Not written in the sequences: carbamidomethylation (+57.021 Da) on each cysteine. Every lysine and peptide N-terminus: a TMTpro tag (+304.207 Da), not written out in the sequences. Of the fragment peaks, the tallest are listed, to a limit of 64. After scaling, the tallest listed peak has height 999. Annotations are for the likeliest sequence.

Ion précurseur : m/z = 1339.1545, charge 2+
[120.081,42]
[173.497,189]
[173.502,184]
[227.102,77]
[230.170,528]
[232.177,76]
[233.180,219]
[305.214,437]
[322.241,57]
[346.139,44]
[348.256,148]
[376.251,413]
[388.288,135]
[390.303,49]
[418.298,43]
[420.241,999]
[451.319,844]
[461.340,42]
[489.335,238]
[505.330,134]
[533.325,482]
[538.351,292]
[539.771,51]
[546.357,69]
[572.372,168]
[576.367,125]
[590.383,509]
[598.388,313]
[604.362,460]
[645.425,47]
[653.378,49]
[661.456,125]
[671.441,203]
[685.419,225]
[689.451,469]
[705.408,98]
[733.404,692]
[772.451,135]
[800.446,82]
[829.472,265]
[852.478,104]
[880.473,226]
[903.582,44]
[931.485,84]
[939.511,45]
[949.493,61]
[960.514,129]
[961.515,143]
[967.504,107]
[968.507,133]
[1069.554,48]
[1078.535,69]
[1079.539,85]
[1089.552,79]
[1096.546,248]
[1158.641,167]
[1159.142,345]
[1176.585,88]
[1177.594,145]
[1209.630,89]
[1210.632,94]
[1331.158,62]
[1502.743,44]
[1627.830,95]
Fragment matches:
- 451.32: y1
- 598.39: y2
- 685.42: y3
- 772.45: y4
- 829.47: y5
- 960.51: y6
- 1089.55: y7
- 1176.59: y8
- 420.24: b1
- 533.33: b2
- 604.36: b3
- 733.40: b4
- 880.47: b5
- 967.50: b6
- 1096.55: b7
- 1209.63: b8
- 949.49: b6-18
- 1078.54: b7-18
- 505.33: a2
- 576.37: a3
- 705.41: a4
- 852.48: a5
- 939.51: a6
- 120.08: immonium F
- 305.21: whole tag
- 961.52: y6 13C
- 1079.54: b7-18 13C
- 1210.63: b8 13C
Ranked matches:
- DLAEFSELEYSEMGSSFK: fairly high
Calculated monoisotopic mass: 2676.3126 Da
Explained intensity: 55%
Cleavages seen: 16 of 17
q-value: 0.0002
Protein's organism: Rattus norvegicus
Residues the ladder does not order: E9-Y10

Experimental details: Organism of origin: Rattus norvegicus. Conditions of this sample: material: whole brain. Proteolysis was carried out with trypsin. Data were collected with HCD fragmentation on Orbitrap Fusion.